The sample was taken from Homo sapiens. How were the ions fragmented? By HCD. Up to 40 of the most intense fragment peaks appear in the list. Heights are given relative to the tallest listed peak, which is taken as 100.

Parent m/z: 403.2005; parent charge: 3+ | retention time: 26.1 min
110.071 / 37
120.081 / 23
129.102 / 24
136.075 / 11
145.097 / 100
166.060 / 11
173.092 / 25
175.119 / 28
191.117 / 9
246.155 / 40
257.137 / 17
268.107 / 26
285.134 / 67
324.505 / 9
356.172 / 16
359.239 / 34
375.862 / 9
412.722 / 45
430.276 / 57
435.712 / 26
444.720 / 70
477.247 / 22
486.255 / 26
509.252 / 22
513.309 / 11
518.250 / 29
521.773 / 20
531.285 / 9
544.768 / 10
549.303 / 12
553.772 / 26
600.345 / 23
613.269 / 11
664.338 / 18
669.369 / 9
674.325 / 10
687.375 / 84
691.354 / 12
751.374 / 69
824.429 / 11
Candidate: TAFHSSM[Oxidation]ALAR, secure
Mods: oxidation on M7
Monoisotopic mass: 1206.5815 Da
Mass error: -1.5 ppm
Explained intensity: 84%
Backbone bonds with an ion: 9 of 10
Order not fixed by the main ion series: S6-M7
Marked peaks: 175.12 is y1 | 246.16 is y2 | 359.24 is y3 | 430.28 is y4 | 664.34 is y6 | 751.37 is y7 | 444.72 is y8^2 | 518.25 is y9^2 | 553.77 is y10^2 | 173.09 is b2 | 513.31 is y5-64 | 600.35 is y6-64 | 687.38 is y7-64 | 824.43 is y8-64 | 412.72 is y8-64^2 | 435.71 is y8-18^2 | 486.26 is y9-64^2 | 509.25 is y9-18^2 | 521.77 is y10-64^2 | 544.77 is y10-18^2 | 613.27 is b6-18 | 145.10 is a2 | 257.14 is int(FH-28) | 285.13 is int(FH) | 356.17 is int(AFH) | 110.07 is H immonium | 120.08 is F immonium